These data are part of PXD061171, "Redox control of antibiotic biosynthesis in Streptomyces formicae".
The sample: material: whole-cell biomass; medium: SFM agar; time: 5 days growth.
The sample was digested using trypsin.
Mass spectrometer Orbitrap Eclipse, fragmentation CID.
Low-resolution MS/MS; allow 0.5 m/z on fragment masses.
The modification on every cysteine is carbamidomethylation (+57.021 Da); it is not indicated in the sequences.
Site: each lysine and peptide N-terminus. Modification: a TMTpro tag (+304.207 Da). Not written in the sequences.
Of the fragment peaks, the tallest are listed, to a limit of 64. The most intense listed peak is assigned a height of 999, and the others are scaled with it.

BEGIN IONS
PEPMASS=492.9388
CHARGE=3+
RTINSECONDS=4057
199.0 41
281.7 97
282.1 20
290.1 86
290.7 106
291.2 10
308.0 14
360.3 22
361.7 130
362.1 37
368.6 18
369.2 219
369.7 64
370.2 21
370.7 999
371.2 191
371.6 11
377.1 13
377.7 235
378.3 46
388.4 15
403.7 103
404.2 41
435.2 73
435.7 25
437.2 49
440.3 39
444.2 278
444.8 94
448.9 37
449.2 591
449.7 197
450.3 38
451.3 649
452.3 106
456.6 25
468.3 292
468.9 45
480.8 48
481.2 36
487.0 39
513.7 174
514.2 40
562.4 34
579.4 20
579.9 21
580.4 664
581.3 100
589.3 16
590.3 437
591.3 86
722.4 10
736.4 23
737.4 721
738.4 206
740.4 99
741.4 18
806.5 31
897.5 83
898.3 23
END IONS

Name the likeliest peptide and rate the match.
1. DGLFCEK (confidence 99%)

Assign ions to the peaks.
y1 (451.3); y2 (580.4); y2(2+) (290.7); y3 (740.4); y3(2+) (370.7); y4(2+) (444.2); b3 (590.3); b4 (737.4); b4(2+) (369.2); b5 (897.5); b5(2+) (449.7); b6(2+) (513.7); y4-18(2+) (435.2); b4-18(2+) (360.3); b5-18(2+) (440.3); y1 isotope (452.3); y2 isotope (581.3); b3 isotope (591.3); b4 isotope (738.4); y3 isotope (741.4); b5 isotope (898.3)

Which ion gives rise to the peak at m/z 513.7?
The peak at m/z 513.7 comes from b6(2+), that is, the first 6 residues (DGLFCE), charge 2+.

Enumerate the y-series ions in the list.
y1, y2, y3 and y4.